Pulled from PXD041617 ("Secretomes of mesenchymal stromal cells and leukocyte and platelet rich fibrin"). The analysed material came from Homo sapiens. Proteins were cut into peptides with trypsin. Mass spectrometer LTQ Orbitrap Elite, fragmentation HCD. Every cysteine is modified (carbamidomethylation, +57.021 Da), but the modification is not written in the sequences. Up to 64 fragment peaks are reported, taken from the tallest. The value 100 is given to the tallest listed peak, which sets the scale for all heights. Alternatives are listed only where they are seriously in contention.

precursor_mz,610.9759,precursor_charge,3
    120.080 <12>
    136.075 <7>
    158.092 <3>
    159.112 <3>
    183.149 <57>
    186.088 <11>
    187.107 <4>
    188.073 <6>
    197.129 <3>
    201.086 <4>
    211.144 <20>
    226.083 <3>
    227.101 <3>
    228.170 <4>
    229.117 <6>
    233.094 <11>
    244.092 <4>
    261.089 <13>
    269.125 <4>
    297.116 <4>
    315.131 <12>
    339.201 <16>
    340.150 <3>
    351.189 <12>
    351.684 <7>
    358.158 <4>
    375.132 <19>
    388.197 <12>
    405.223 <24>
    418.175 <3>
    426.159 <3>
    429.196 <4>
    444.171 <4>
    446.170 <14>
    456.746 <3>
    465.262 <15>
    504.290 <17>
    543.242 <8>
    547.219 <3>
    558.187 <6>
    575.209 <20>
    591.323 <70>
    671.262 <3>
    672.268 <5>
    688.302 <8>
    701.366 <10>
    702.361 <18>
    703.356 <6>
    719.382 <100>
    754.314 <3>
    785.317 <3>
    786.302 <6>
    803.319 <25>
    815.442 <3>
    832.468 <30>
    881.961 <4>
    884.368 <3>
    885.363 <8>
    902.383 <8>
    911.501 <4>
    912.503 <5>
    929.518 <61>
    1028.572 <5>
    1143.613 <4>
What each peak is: 120.080: Imm-F, 158.092: y1-NH3, 159.112: internal SV-CO, 183.149: internal PI-CO, 186.088: internal NA, 187.107: internal SV, 197.129: internal VP, 201.086: internal AE, 211.144: internal PI, 226.083: internal EN-H2O, 229.117: internal LD, 233.094: a2, 244.092: internal EN, 261.089: b2, 297.116: internal ENA-H2O, 315.131: internal ENA, 339.201: internal PIQ, 340.150: internal ELD-H2O, 351.189: y6-H2O++, 351.684: y6-NH3++, 358.158: internal ELD, 375.132: b3, 388.197: y3-NH3, 405.223: y3, 418.175: a4, 429.196: internal AELD, 444.171: internal ENAE, 446.170: b4, 456.746: y8-NH3++, 465.262: y8++, 504.290: y4, 547.219: a5, 558.187: b5-NH3, 575.209: b5, 591.323: y5, 671.262: b6-NH3, 688.302: b6, 701.366: y6-H2O, 702.361: y6-NH3, 719.382: y6, 785.317: b7-H2O, 786.302: b7-NH3, 803.319: b7, 815.442: y7-NH3, 832.468: y7, 884.368: b8-H2O, 885.363: b8-NH3, 902.383: b8, 911.501: y8-H2O, 912.503: y8-NH3, 929.518: y8, 1028.572: y9, 1143.613: y10
Assignment: MENAELDVPIQSVFT(-h2o)R
Confidence: highly likely
Elemental formula: C80H127N21O26S
Theoretical neutral mass: 1829.8982 Da
Mass error: +4.2 ppm
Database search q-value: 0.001
Order not fixed by the main ion series: M1-E2, F14-R16